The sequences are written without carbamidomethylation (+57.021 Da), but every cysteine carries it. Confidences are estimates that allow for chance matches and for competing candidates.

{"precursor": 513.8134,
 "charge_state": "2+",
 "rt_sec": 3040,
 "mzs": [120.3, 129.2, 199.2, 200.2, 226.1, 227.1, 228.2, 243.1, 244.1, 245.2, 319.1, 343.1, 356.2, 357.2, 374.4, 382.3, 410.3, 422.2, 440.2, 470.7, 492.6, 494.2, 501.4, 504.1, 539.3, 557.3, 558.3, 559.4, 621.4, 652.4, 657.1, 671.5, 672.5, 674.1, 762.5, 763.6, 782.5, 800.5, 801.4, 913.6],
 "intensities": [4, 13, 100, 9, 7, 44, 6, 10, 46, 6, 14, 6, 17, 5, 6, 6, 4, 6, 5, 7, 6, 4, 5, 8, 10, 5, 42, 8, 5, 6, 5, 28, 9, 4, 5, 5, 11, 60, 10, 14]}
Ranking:
1) ILELGGTVPK 99%
PTMs: none
Calculated monoisotopic mass: 1025.6121 Da
Precursor error: +0.1 ppm
Bond coverage: 7 of 9
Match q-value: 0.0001
Neutral mass: 1025.612 Da
Order taken from the database: G6-T7, P9-K10
Ions assigned: {"129.2": "y1-H2O", "199.2": "a2", "226.1": "y2-H2O", "227.1": "b2", "244.1": "y2", "343.1": "y3", "356.2": "b3", "357.2": "b3 isotope", "501.4": "y5", "558.3": "y6", "559.4": "y6 isotope", "671.5": "y7", "672.5": "y7 isotope", "782.5": "y8-H2O", "800.5": "y8", "801.4": "y8 isotope", "913.6": "y9"}

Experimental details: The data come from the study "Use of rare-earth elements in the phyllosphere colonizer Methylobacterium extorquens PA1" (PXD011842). The origin of the sample is Methylorubrum extorquens PA1. Recorded for this sample: strain: PA1; material: bacterial cells; setting: in planta (Arabidopsis thaliana phyllosphere). The enzyme used for digestion was trypsin. The spectra come from Orbitrap Fusion, and fragmentation was by HCD. The fragment scans are low resolution (about ±0.5 m/z).